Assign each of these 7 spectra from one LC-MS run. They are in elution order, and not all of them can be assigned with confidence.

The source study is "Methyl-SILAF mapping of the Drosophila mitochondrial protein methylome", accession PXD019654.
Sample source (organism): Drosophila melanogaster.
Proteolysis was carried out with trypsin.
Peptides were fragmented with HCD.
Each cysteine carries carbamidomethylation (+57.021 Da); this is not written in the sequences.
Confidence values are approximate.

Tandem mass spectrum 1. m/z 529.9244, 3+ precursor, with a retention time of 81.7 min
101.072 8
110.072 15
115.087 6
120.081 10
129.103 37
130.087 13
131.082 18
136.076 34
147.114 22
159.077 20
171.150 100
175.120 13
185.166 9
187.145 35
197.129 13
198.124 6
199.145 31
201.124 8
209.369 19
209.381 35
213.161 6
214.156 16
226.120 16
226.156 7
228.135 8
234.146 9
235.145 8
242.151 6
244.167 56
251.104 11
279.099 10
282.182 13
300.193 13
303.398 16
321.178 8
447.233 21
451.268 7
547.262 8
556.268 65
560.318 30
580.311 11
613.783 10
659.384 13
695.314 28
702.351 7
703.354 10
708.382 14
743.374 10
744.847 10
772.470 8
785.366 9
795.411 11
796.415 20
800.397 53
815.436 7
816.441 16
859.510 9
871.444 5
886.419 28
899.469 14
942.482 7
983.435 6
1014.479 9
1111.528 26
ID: VVYDPQTAEELSSK, carrying a sodium ion in place of a proton (+21.982 Da) at an undetermined site, 90%
Assignments: 101.072 (Imm-Q), 129.103 (y1-18), 130.087 (y1-17), 136.076 (Imm-Y), 147.114 (y1), 171.150 (a2), 199.145 (b2), 234.146 (y2), 321.178 (y3), 547.262 (y10-18^2+), 556.268 (y10^2+), 613.783 (y11^2+), 695.314 (y12^2+), 702.351 (b6), 744.847 (y13^2+), 785.366 (y7), 886.419 (y8), 1014.479 (y9), 1111.528 (y10)

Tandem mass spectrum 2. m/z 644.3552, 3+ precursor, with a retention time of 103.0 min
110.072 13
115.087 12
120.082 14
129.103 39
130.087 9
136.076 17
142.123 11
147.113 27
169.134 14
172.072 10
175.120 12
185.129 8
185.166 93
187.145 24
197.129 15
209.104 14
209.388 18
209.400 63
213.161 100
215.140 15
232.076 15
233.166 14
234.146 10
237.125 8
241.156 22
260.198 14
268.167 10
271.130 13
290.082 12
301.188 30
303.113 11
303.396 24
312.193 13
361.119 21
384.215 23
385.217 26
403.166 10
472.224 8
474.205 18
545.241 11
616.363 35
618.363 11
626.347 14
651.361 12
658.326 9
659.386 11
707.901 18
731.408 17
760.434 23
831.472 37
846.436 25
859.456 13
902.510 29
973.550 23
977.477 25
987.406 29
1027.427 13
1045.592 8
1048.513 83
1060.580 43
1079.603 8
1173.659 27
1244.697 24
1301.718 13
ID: IVACEIALSAAATAQNAKK as its M+1 isotope, 99%
Modified residues: only the fixed ones
Backbone bonds with an ion: 10 of 18
Protein match: MICOS complex subunit Mic60 (Mitofilin, P91928)
Order not fixed by the main ion series: I1-V2, A3-I6, A14-K18
Assignments: 129.103 (y1-18), 130.087 (y1-17), 147.113 (y1), 185.166 (a2), 213.161 (b2), 361.119 (int(ACE)), 403.166 (int(CEI)), 474.205 (int(ACEI)), 659.386 (y6), 760.434 (y7), 831.472 (y8), 859.456 (y17^2+), 902.510 (y9), 973.550 (y10), 1060.580 (y11), 1173.659 (y12), 1244.697 (y13)

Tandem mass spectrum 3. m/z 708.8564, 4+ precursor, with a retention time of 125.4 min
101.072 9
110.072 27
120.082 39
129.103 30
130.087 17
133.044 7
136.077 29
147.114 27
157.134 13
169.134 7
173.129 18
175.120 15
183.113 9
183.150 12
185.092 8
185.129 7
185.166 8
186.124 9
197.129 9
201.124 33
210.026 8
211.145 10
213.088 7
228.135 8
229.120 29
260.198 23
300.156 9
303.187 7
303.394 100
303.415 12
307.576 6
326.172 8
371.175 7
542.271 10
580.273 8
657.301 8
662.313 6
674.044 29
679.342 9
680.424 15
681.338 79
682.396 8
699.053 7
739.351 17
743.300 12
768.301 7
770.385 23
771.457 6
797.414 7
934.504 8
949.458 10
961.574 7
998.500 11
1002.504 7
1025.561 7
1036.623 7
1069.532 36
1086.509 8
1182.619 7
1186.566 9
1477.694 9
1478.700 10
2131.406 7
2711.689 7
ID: IDFGTHVIDALATPGHTNGCMTYVIK as its M+1 isotope, 90%
Modified residues: only the fixed ones
Backbone bonds with an ion: 10 of 25
Protein match: Persulfide dioxygenase ETHE1, mitochondrial (CG30022;CG30023, Q86PD3)
Order not fixed by the main ion series: I1-D2, F3-V7, I8-D9, A12-T13, P14-G15, T17-V24
Assignments: 110.072 (Imm-H), 120.082 (Imm-F), 129.103 (y1-18), 130.087 (y1-17), 133.044 (Imm-C(cam)), 136.077 (Imm-Y), 147.114 (y1), 201.124 (a2), 229.120 (b2), 260.198 (y2), 300.156 (int(IDA)), 303.187 (y5-18^2+), 662.313 (y11^2+), 739.351 (y13^2+), 770.385 (b7), 998.500 (b9), 1069.532 (b10), 1182.619 (b11), 1186.566 (y10), 1477.694 (y13), 1478.700 (y13 13C)

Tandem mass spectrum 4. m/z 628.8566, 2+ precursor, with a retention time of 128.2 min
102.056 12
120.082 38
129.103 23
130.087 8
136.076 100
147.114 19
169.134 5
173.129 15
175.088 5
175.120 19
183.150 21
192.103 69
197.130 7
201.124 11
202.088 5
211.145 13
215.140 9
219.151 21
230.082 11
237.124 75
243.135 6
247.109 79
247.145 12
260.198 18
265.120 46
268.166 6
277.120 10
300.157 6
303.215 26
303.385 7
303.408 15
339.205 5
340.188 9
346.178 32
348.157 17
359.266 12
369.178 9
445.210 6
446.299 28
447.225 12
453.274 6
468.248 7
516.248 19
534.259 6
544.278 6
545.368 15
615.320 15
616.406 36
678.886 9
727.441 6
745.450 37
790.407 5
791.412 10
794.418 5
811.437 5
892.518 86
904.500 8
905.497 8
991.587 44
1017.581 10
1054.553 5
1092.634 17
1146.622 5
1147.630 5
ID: YTVFEAVSVLK as its M+1 isotope, 99%
Modified residues: none
Backbone bonds with an ion: 10 of 10
Protein match: RH49330p (Sccpdh2, Q9VG81)
Order not fixed by the main ion series: none
Assignments: 102.056 (Imm-E), 120.082 (Imm-F), 129.103 (y1-18), 130.087 (y1-17), 136.076 (Imm-Y), 147.114 (y1), 173.129 (int(TV-28)), 201.124 (int(TV)), 219.151 (int(VF-28)), 237.124 (a2), 247.109 (b2-18), 247.145 (int(VF)), 260.198 (y2), 265.120 (b2), 277.120 (int(FE)), 300.157 (int(EAV)), 346.178 (b3-18), 348.157 (int(FEA)), 359.266 (y3), 446.299 (y4), 447.225 (int(VFEA)), 545.368 (y5), 616.406 (y6), 727.441 (y7-18), 745.450 (y7), 892.518 (y8), 991.587 (y9), 1092.634 (y10)

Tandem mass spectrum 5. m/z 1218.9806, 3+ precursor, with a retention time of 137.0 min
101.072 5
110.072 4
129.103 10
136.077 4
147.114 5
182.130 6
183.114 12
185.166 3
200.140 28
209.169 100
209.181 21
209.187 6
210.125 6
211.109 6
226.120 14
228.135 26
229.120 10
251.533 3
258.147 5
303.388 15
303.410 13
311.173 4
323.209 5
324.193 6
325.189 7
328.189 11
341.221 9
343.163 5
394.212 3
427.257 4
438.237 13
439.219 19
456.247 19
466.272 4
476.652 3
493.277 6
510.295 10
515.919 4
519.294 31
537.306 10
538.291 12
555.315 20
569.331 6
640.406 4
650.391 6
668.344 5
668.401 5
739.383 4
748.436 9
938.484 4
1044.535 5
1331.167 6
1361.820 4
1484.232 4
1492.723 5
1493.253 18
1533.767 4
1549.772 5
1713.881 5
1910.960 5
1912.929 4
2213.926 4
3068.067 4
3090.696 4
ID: QVLDVLPQ[Deamidated]VSVISMTMPNKHYFNFDTKPFQK as its M+2 isotope, 40%; else QVLDVLPQVSVISMTMPN[Deamidated]KHYFNFDTKPFQK as its M+2 isotope, 20%; else QVLDVLPQVSVISMTMPNKHYFNFDTKPFQK as its M+3 isotope, 15%; else QVLDVLPQVSVISMTMPNKHYFN[Deamidated]FDTKPFQK as its M+2 isotope, 15%
Assignments under the best match: 101.072 (a1), 110.072 (Imm-H), 129.103 (y1-18), 136.077 (Imm-Y), 147.114 (y1), 200.140 (a2), 210.125 (b2-18), 211.109 (b2-17), 228.135 (b2), 229.120 (int(LD)), 258.147 (y2-17), 323.209 (b3-18), 324.193 (y5^2+), 328.189 (int(VLD)), 341.221 (b3), 427.257 (int(VLDV)), 438.237 (b4-18), 439.219 (b4-17), 456.247 (b4), 519.294 (y4), 537.306 (b5-18), 538.291 (b5-17), 555.315 (b5), 640.406 (a6), 650.391 (b6-18), 668.401 (b6), 748.436 (y6), 1484.232 (y25-18^2+), 1493.253 (y25^2+), 1549.772 (y26^2+), 1910.960 (y15)

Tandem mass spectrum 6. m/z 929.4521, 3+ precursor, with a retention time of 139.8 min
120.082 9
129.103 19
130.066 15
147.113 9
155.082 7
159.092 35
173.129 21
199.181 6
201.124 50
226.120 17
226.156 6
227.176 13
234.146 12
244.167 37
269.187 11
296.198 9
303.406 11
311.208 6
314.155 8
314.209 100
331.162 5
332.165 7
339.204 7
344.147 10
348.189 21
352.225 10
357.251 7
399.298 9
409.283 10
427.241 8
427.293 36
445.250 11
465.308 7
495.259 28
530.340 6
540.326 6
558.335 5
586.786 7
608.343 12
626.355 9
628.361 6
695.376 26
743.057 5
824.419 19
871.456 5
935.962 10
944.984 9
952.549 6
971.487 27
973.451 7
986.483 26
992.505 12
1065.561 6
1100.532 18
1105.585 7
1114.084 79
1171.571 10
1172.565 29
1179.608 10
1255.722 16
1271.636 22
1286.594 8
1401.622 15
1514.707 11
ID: KTEGPISSADWVLDDAEFESLFNSK as its M+1 isotope, 99%
Modified residues: none
Backbone bonds with an ion: 17 of 24
Protein match: FI04487p (Kyat, Q8SXC2)
Order not fixed by the main ion series: K1-I6, S7-A9
Assignments: 120.082 (Imm-F), 129.103 (y1-18), 147.113 (y1), 159.092 (Imm-W), 234.146 (y2), 331.162 (y3-17), 344.147 (int(LDD)), 348.189 (y3), 495.259 (y4), 586.786 (b11^2+), 608.343 (y5), 626.355 (b6), 695.376 (y6), 824.419 (y7), 871.456 (b9), 971.487 (y8), 986.483 (b10), 1100.532 (y9), 1171.571 (y10), 1172.565 (b11), 1271.636 (b12), 1286.594 (y11), 1401.622 (y12), 1514.707 (y13)

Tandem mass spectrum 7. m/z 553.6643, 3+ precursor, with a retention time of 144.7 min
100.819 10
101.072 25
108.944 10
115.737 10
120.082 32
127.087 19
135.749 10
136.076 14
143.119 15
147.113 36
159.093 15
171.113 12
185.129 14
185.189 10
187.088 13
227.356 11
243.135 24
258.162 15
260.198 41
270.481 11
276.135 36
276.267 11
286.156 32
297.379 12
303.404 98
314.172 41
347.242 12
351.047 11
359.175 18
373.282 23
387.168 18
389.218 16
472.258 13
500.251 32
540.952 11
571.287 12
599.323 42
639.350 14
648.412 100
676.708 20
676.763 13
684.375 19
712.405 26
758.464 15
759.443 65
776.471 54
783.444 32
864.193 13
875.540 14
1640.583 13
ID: VWLEALAVQGFAILK as its M+1 isotope, 99%
Modified residues: none
Backbone bonds with an ion: 9 of 14
Order not fixed by the main ion series: V1-W2, L3-A5, G10-A12
Assignments: 101.072 (Imm-Q), 120.082 (Imm-F), 143.119 (int(AV-28)), 147.113 (y1), 159.093 (Imm-W), 171.113 (int(AV)), 185.129 (int(AL)), 243.135 (int(LE)), 258.162 (a2), 260.198 (y2), 276.135 (int(GFA)), 286.156 (b2), 314.172 (int(LEA)), 373.282 (y3), 389.218 (int(GFAI)), 500.251 (int(WLEA)), 599.323 (b5), 648.412 (y6), 712.405 (b6), 759.443 (y7-17), 776.471 (y7), 783.444 (b7), 875.540 (y8)